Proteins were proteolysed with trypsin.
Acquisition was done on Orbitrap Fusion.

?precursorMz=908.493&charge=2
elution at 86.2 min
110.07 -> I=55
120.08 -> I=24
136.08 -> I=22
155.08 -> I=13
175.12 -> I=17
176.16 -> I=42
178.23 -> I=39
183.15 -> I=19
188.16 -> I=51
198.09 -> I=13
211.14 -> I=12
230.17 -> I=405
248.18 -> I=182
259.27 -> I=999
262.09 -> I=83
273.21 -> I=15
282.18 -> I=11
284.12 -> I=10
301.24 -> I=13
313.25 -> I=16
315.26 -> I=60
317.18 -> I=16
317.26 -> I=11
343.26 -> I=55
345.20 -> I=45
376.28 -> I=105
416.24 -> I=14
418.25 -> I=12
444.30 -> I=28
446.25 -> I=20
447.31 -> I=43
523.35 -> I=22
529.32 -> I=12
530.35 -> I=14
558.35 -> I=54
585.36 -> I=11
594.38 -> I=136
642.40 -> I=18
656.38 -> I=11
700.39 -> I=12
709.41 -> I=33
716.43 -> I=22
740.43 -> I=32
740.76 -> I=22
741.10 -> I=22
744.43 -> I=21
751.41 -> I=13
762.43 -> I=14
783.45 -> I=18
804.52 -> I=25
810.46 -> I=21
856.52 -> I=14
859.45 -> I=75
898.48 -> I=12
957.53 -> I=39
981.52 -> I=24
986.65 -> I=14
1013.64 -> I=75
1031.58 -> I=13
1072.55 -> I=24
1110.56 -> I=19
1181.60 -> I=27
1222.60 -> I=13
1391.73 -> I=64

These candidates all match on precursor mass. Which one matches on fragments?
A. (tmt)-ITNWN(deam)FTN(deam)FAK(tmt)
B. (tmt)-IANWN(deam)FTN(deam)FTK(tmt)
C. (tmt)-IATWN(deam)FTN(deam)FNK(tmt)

The answer is A. Matches among the b and y ions: 13 for A, 2 for B and 2 for C.

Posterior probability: 99%
Peak identities:
ion	m/z
y1+	376.28
y2+	447.31
y3+	594.38
y4+	709.41
y5+	810.46
y6+	957.53
y7+	1072.55
b1+	343.26
b2+	444.30
b3+	558.35
b4+	744.43
b5+	859.45
b8+	1222.60
a1+	315.26
a3+	530.35
a4+	716.43
immonium F	120.08
whole tag	230.17